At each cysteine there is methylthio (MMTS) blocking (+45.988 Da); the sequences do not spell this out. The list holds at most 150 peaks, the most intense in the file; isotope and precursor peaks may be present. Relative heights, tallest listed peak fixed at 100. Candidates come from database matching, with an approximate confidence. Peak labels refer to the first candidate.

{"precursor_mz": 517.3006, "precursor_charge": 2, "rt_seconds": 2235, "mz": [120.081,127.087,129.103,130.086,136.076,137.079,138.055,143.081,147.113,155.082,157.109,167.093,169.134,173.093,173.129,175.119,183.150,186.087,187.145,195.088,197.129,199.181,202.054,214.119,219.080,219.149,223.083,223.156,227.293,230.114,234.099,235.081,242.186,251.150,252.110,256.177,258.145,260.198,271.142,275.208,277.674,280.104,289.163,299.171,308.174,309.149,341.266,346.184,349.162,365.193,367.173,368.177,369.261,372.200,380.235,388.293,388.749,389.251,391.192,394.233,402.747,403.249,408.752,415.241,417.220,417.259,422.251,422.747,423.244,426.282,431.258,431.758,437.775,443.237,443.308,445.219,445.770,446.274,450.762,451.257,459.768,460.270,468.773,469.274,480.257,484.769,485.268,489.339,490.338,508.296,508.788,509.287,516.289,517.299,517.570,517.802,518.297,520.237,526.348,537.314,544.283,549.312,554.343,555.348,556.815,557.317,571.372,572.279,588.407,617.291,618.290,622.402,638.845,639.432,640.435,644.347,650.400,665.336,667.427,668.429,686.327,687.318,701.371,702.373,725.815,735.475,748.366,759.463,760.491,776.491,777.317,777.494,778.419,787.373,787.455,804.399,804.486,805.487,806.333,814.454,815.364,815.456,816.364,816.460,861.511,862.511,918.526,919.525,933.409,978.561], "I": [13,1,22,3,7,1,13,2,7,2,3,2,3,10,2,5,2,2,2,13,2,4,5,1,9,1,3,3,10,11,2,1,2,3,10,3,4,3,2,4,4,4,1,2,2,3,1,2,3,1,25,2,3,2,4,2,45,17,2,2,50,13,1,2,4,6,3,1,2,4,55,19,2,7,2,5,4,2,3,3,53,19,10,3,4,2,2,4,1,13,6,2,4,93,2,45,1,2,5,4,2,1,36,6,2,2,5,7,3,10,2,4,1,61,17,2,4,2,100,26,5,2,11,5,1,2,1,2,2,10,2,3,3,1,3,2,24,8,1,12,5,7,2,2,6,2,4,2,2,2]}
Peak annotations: 173.093 = y2 +GP; 230.114 = y3 +G; 367.173 = y4 +H; 480.257 = y5 +L; 665.336 = y7 +GQ; 778.419 = y8 +L; 256.177 = b2 +RV; 369.261 = b3 +L; 426.282 = b4 +G; 554.343 = b5 +Q; 277.674 = b5++; 667.427 = b6 +L; 804.486 = b7 +H; 402.747 = b7++; 861.511 = b8 +G; 431.258 = b8++; 918.526 = b9 +G; 459.768 = b9++; 155.082 = y2-H2O; 349.162 = y4-H2O; 537.314 = b5-NH3; 650.400 = b6-NH3; 787.455 = b7-NH3; 394.233 = b7-NH3++; 422.251 = b8-H2O++; 422.747 = b8-NH3++; 450.762 = b9-H2O++; 451.257 = b9-NH3++; 341.266 = a3; 526.348 = a5; 639.432 = a6; 776.491 = a7; 508.296 = parent-H2O++; 508.788 = parent-NH3++; 517.299 = parent++; 167.093 = internal-HG-CO; 186.087 = internal-GQ; 195.088 = internal-HG; 223.156 = internal-LH-CO; 251.150 = internal-LH; 252.110 = internal-HGG; 299.171 = internal-LGQ; 308.174 = internal-LHG; 365.193 = internal-LHGG; 368.177 = y4 isotope; 403.249 = b7++ isotope; 431.758 = b8++ isotope; 460.270 = b9++ isotope; 509.287 = parent-NH3++ isotope; 517.802 = parent++ isotope; 555.348 = b5 isotope; 640.435 = a6 isotope; 668.429 = b6 isotope; 777.494 = a7 isotope; 805.487 = b7 isotope; 862.511 = b8 isotope; 919.525 = b9 isotope
Candidate: RVLGQLHGGP
Estimated confidence: very high
Modifications: none
Backbone bonds with an ion: 8 of 9
Specificity: one end was not made by the enzyme

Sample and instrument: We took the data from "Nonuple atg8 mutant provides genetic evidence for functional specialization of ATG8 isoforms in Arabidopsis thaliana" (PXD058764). The sample comes from Arabidopsis thaliana. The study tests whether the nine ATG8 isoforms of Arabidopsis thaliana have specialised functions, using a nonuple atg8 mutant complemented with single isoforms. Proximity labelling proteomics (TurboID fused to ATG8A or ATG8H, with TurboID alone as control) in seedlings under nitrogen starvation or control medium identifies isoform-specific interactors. Experimental condition: strain: Col-0; material: seedlings, 7-day-old; extract: streptavidin pull-down of biotinylated proteins, on-bead trypsin digest. Protein cleavage by trypsin. Run on Orbitrap Exploris 480, fragmented with HCD.